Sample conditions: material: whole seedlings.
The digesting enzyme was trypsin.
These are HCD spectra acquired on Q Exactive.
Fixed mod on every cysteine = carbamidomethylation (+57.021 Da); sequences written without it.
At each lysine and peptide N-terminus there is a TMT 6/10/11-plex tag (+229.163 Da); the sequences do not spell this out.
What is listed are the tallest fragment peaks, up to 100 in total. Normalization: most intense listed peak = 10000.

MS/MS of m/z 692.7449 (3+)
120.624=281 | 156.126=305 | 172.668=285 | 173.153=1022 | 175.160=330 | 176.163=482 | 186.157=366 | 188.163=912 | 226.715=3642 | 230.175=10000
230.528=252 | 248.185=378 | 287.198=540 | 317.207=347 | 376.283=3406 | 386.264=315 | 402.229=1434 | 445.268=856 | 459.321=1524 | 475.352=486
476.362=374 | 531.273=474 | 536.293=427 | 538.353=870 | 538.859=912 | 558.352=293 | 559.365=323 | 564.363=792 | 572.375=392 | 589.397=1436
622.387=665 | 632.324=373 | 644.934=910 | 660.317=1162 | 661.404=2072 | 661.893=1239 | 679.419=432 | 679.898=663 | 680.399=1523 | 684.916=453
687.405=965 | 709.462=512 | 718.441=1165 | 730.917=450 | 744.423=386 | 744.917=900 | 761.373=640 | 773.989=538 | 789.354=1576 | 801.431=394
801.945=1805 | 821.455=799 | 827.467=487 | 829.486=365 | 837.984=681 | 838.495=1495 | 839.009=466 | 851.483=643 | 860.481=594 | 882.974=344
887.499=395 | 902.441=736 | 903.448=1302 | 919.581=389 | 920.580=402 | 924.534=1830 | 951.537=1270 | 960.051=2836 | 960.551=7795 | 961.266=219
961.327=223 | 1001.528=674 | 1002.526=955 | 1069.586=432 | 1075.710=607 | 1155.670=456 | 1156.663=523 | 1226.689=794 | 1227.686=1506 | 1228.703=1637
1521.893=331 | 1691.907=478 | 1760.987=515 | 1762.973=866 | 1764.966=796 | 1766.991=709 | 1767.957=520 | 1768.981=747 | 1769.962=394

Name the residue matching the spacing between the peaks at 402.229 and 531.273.
Between the peaks lies a gap of 129.044, matching glutamate (E), for which the residue mass is 129.043.

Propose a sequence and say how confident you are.
GDEEELVKENVK
How sure: firm, 99%

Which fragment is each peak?
tag ion = 230.175, y1 = 376.283, b5 = 789.354, y3 = 589.397, b2 = 402.229, y4 = 718.441, b4 = 660.317, y5(2+)+i = 538.859, y5(2+) = 538.353, b6 = 902.441, y10(2+) = 837.984, b7 = 1001.528, b8(2+) = 679.898, a5 = 761.373, y5 = 1075.710, b1 = 287.198, y2 = 475.352, b3 = 531.273, b10(2+) = 801.431, y3-17 = 572.375, b9(2+) = 744.423, a4 = 632.324, y10-17(2+) = 829.486

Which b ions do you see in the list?
b1, b2, b3, b4, b5, b6, b7, b8, b9 and b10.